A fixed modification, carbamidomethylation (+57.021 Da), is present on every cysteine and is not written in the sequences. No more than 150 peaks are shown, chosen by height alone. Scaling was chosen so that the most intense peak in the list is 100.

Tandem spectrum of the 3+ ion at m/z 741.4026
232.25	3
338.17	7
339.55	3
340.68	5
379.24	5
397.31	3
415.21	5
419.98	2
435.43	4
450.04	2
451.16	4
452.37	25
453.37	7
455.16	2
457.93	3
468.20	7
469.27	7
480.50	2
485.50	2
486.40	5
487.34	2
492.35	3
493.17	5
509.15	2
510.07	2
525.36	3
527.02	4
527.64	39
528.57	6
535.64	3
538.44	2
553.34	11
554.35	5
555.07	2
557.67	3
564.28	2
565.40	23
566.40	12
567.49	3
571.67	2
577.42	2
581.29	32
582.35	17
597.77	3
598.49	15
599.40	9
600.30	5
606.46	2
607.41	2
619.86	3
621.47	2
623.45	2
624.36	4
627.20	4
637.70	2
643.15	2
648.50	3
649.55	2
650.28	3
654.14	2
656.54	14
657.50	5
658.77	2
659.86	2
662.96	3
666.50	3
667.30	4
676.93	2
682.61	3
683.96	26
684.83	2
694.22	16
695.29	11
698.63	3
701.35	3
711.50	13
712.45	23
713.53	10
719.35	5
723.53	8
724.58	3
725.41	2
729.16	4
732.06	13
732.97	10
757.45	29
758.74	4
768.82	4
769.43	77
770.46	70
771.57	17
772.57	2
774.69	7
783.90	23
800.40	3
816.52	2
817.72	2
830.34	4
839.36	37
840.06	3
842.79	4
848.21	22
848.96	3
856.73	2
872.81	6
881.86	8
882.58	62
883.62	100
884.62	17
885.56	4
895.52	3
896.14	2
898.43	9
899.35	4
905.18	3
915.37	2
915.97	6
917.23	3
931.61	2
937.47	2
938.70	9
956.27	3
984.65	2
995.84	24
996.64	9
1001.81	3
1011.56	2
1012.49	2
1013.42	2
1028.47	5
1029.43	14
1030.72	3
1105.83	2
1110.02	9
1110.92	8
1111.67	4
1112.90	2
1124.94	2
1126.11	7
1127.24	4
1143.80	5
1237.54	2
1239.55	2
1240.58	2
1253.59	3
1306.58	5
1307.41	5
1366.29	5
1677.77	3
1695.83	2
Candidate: DEVAIPLKEIEEVTEPVVGR
Certainty: confident
PTMs: none; Chemical formula: C98H164N24O34; Monoisotopic mass: 2221.1842 Da; Backbone bonds with an ion: 7 of 19; Measured neutral mass: 2221.186 Da; Order taken from the database: D1-I5, P6-E9, I10-E12, P16-V18, G19-R20
Peaks accounted for: y2 232.25, b4-H2O 397.31, y5 527.64, y6 656.54, y6 13C 657.50, b12 2+ 683.96, y7 757.45, b14 2+ 783.90, y15 2+ 848.21, b9 995.84

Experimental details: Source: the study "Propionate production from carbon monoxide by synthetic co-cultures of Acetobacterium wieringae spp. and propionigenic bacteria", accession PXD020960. Species in the dataset: Acetobacterium wieringae and Anaerotignum neopropionicum DSM 3847. Conditions of this sample: strain: Acetobacterium wieringae strain JM + Anaerotignum neopropionicum DSM 3847; material: cell pellet; treatment: carbon monoxide with 20 mM acetate; medium: basal medium with 1 mM formate, 0.1 g/L yeast extract, 20 mM acetate, CO/N2/CO2 (50:30:20) headspace; time: day 4; extract: SDS lysate, in-gel trypsin digest; fraction: gel slice 1. Peptides were generated by digestion with trypsin. Instrument: LTQ Orbitrap (fragmentation by CID). Fragment tolerance: 0.5 m/z.